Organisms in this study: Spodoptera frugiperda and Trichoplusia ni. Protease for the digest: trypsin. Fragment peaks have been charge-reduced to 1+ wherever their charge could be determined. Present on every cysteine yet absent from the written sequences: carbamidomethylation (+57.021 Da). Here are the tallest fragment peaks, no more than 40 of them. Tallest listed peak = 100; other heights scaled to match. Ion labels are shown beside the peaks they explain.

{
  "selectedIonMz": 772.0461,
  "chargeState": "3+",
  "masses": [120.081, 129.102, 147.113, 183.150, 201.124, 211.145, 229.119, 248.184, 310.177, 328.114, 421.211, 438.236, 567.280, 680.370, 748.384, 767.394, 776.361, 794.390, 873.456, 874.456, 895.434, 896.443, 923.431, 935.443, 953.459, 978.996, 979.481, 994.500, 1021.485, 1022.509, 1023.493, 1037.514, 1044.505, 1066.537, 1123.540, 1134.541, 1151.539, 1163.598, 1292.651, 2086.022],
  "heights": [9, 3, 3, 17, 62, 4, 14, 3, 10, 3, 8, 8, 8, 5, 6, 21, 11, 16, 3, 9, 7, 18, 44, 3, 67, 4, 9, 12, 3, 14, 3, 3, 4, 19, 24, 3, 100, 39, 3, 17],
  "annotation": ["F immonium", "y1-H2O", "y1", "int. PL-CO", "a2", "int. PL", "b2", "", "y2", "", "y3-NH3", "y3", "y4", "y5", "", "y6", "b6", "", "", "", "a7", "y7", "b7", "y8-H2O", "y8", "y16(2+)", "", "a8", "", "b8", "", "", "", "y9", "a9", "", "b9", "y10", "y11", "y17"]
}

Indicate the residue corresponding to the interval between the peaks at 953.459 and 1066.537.
The observed gap, 113.078, agrees with the residue mass of leucine or isoleucine (L/I), 113.084.

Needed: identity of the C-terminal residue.
Lysine, symbol K.

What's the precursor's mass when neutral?
Evaluating 3 × (m/z − 1.00728) gives 2313.116 Da.

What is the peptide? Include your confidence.
#1 DIEFDRFVEPLGESLEQYK 0.99

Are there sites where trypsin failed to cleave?
1: after R6.

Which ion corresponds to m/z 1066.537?
What appears at m/z 1066.537 is y9, namely the last 9 residues (LGESLEQYK), charge 1+.

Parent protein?
DNA polymerase epsilon subunit 3 (LOC113505129, A0A7E5WTI6, Trichoplusia ni), residues 75 to 93.

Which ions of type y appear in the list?
y1, y2, y3, y4, y5, y6, y7, y8, y9, y10, y11, y16 and y17.